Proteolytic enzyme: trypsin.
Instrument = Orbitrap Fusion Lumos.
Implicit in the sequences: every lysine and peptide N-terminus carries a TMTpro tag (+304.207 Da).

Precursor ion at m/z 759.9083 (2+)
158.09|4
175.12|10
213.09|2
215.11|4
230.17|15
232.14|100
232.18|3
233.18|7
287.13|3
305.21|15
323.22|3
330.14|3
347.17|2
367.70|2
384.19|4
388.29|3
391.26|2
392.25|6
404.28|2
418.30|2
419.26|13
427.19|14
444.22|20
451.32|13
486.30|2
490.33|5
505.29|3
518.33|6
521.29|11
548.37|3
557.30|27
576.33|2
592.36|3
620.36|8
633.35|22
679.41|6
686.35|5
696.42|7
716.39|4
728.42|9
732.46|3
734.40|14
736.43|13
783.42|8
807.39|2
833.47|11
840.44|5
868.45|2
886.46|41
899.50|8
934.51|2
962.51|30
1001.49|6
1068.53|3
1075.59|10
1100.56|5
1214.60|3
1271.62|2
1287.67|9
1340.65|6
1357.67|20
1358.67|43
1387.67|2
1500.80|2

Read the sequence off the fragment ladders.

Precursor: m/z 759.9083; charge: 2+; neutral mass: 1517.802 Da.

y series from the C-terminal end, starting value H2O + H+ (19.018):
y1 175.12: +156.10 = R
y2 232.14: +57.02 = G
y3 347.17: +115.03 = D
y4 444.22: +97.05 = P
y5 557.30: +113.08 = L/I
y6 686.35: +129.05 = E
y8 886.46: +200.11 = a gap, perhaps L/I + S, or T + V
y9 1001.49: +115.03 = D
y10 1100.56: +99.07 = V
MH+ minus the last y ion: 418.25 = N with the terminal +304.21

b series read N-terminus first; origin at a proton (1.007):
b1 419.26: +418.25 = N with the terminal +304.21
b2 518.33: +99.07 = V
b3 633.35: +115.02 = D
b4 734.40: +101.05 = T
b5 833.47: +99.07 = V
b6 962.51: +129.04 = E
b7 1075.59: +113.08 = L/I
b9 1287.67: +212.08 = a gap, perhaps D + P
Final b -> MH+ less water: 213.13 = a gap, perhaps G + R, or N + V

The matching sequence is NVDTVEIPDGR, which has a calculated mass of 1517.801 Da. Telling L from I takes more than these masses.

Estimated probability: 99%
Fragment annotation:
m/z 158.09: y_1-NH3
m/z 175.12: y_1
m/z 213.09: int(PD)
m/z 215.11: y_2-NH3
m/z 232.14: y_2
m/z 305.21: intact tag
m/z 330.14: y_3-NH3
m/z 347.17: y_3
m/z 391.26: a_1
m/z 419.26: b_1
m/z 427.19: y_4-NH3
m/z 444.22: y_4
m/z 490.33: a_2
m/z 518.33: b_2
m/z 557.30: y_5
m/z 633.35: b_3
m/z 686.35: y_6
m/z 716.39: b_4-H2O
m/z 734.40: b_4
m/z 833.47: b_5
m/z 868.45: y_8-H2O
m/z 886.46: y_8
m/z 934.51: a_6
m/z 962.51: b_6
m/z 1001.49: y_9
m/z 1075.59: b_7
m/z 1100.56: y_10
m/z 1287.67: b_9